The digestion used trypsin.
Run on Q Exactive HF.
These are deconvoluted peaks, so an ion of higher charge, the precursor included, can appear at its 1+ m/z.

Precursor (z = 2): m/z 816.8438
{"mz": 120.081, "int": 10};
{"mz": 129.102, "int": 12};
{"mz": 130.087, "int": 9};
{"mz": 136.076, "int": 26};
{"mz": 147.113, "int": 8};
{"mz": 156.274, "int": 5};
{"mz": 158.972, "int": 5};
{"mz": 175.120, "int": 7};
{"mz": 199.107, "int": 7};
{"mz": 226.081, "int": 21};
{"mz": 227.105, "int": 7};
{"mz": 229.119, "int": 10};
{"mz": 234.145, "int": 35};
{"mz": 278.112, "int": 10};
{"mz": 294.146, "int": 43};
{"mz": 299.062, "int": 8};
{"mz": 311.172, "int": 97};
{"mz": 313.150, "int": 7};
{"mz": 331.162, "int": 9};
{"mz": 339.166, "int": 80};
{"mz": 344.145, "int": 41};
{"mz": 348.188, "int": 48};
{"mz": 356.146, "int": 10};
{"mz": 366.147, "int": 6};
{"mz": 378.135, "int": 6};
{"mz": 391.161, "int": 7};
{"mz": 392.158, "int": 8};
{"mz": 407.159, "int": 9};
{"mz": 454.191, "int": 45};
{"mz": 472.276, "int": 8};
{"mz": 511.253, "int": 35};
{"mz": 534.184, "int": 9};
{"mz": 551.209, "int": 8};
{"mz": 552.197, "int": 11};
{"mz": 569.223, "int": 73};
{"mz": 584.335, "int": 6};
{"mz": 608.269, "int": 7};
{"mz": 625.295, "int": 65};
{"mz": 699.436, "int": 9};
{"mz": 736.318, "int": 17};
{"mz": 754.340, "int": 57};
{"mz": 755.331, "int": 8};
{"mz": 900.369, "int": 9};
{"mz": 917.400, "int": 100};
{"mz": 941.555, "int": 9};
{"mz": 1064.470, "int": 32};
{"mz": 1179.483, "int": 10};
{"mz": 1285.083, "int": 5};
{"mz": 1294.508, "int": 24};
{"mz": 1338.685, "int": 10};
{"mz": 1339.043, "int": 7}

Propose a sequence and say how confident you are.
[-17.0265]-QNIDDFYENYNSK, 99%

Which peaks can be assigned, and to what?
120.081: Imm-F, 129.102: y1-H2O, 130.087: y1-NH3, 136.076: Imm-Y, 147.113: y1, 226.081: b2, 229.119: int. ID, 234.145: y2, 278.112: int. NY, 311.172: a3, 331.162: y3-NH3, 339.166: b3, 344.145: int. IDD, 348.188: y3, 392.158: int. NYN, 407.159: int. YEN, 454.191: b4, 511.253: y4, 551.209: b5-H2O, 552.197: b5-NH3, 569.223: b5, 608.269: y5-NH3, 625.295: y5, 736.318: y6-H2O, 754.340: y6, 900.369: y7-NH3, 917.400: y7, 1064.470: y8, 1179.483: y9, 1294.508: y10

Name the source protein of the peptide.
Clathrin light chain (BJF96_g9597, A0AA45AHH2), residues 154 to 166 (shared; other genes: 1).